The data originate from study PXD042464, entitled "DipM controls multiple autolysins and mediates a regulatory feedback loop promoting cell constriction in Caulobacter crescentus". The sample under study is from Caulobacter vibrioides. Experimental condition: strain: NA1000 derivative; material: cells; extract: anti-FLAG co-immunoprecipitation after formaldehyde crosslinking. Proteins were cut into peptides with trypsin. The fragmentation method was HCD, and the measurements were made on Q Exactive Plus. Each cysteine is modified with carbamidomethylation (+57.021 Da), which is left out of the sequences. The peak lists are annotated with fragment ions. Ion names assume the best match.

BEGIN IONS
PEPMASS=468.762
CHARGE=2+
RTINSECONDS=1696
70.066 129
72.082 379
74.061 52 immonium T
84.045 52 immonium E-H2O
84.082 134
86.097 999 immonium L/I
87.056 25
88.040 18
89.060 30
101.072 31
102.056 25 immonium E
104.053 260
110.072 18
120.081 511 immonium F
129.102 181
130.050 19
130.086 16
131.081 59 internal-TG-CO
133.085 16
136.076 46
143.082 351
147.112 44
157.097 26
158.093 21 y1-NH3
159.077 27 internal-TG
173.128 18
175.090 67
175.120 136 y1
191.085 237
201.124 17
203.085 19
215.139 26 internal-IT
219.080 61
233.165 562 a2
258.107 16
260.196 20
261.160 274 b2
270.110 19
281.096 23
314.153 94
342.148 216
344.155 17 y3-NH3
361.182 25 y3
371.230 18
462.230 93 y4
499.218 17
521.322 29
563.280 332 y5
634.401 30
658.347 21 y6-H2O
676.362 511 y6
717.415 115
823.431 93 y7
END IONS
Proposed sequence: LFITTGER [high]
Modified residues: none
Matched intensity: 58%
Bond coverage: 6 of 7
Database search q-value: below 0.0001
Source protein: Glucose / sorbosone dehydrogenase (CCNA_01575, A0A0H3C7S1)
Position in protein: 196-203
Measured neutral mass: 935.509 Da
Order taken from the database: G6-E7